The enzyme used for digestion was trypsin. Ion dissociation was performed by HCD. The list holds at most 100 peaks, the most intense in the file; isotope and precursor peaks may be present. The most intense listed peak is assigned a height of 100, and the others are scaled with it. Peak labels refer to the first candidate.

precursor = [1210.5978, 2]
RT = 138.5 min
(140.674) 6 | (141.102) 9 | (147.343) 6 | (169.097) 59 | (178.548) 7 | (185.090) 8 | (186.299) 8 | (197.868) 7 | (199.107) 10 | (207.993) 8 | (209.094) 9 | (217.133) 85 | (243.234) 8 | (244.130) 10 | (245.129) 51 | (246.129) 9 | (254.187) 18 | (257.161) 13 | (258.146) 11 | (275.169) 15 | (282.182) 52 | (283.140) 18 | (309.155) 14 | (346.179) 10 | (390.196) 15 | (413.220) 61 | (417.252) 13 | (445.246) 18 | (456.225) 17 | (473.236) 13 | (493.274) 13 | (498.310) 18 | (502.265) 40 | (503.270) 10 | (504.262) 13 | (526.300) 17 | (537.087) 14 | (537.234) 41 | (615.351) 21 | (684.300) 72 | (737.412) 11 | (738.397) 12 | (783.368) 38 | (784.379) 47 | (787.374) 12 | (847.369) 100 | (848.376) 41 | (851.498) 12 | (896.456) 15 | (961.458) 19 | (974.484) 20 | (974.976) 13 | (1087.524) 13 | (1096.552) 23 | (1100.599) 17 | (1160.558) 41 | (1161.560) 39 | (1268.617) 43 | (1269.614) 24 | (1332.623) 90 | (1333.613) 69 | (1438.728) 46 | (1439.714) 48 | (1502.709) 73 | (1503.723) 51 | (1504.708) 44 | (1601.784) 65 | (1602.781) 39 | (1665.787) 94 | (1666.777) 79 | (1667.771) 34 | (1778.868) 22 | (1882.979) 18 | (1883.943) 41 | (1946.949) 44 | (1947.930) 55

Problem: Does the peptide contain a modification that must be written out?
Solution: Reportable modification: yes; oxidation on M19.

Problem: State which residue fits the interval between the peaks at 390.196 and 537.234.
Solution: The two peaks differ by 147.038; this matches methionine (M) with oxidation, residue mass 147.035.

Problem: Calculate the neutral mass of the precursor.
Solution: (m/z − 1.00728) × 2 = 2419.181 Da.

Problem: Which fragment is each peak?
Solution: 847.369 = y6; 1665.787 = y14; 1332.623 = y11; 1666.777 = y14 isotope; 1502.709 = y13; 684.300 = y5; 1601.784 = y14-CH4SO; 413.220 = int PFPA; 282.182 = int PAI; 1503.723 = y13 isotope; 1946.949 = y17; 1268.617 = y11-CH4SO; 1160.558 = y9; 848.376 = y6 isotope; 537.234 = y4; 1883.943 = b18; 502.265 = int PAIYG; 1602.781 = y14-CH4SO isotope; 1161.560 = y9 isotope; 783.368 = y6-CH4SO; 1667.771 = y14 2nd isotope; 1269.614 = y11-CH4SO isotope; 1778.868 = y15; 615.351 = int PAIYGI; 445.246 = int PAIY; 456.225 = b5-H2O; 526.300 = int PFPAI; 275.169 = y2; 390.196 = y3; 309.155 = b4-H2O; 1087.524 = y19-NH3²⁺; 473.236 = y4-CH4SO; 257.161 = y2-H2O; 737.412 = b8-H2O; 258.146 = y2-NH3; 503.270 = int PAIYG isotope

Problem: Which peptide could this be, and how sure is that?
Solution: GATPFPAIYGIGDSLIYFM[Oxidation]DQK
Probability: 0.99
Close rivals: -